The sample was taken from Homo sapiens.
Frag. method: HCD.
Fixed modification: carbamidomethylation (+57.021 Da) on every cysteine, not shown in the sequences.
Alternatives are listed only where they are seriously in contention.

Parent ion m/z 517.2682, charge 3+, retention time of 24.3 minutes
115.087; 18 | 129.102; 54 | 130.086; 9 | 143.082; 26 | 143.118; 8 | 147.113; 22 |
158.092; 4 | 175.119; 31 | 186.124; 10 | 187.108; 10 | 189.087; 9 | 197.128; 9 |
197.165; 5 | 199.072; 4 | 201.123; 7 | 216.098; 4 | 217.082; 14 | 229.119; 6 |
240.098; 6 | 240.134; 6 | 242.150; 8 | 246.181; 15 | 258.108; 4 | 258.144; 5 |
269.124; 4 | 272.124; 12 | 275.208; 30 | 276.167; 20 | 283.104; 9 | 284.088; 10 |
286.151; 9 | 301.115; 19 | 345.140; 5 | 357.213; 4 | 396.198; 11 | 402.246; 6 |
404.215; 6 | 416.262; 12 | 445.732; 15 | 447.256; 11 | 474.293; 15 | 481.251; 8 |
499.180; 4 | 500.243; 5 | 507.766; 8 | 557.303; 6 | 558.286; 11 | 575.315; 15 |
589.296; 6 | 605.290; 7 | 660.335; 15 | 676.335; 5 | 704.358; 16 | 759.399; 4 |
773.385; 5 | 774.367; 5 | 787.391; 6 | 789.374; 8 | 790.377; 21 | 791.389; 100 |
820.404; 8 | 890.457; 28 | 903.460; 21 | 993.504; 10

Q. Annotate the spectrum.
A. internal AA-CO = 115.087 | y1-H2O = 129.102 | y1-NH3 = 130.086 | internal AA = 143.082 | y1 = 147.113 | y3-NH3^2 = 187.108 | internal SE-CO = 189.087 | internal SE-H2O = 199.072 | internal SE = 217.082 | internal EQ-H2O = 240.098 | internal PAA = 240.134 | internal AAV = 242.150 | internal EQ = 258.108 | internal AVS = 258.144 | y2 = 275.208 | b5-H2O^2 = 286.151 | internal QGD = 301.115 | internal SEQ = 345.140 | y7^2 = 396.198 | y8^2 = 445.732 | y4 = 447.256 | y9^2 = 481.251 | y10-H2O^2 = 507.766 | y5-H2O = 557.303 | y5-NH3 = 558.286 | y5 = 575.315 | b5 = 589.296 | b6 = 660.335 | y6 = 704.358 | b7 = 759.399 | y7-H2O = 773.385 | y7-NH3 = 774.367 | y7 = 791.389 | y8 = 890.457

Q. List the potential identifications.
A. KYEPAAVSEQGDKK
Est. probability: 0.98

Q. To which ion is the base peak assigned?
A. Peak at m/z 791.389, assigned y7: the last 7 residues (SEQGDKK), charge 1+.

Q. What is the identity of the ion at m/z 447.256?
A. The ion y4 gives the peak at m/z 447.256; it corresponds to the last 4 residues (GDKK), charge 1+.

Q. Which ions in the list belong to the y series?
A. y1, y2, y4, y5, y6, y7, y8 and y9.

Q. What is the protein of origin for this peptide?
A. Sodium/potassium-transporting ATPase subunit alpha-1 (ATP1A1, P05023), residues 9 to 22.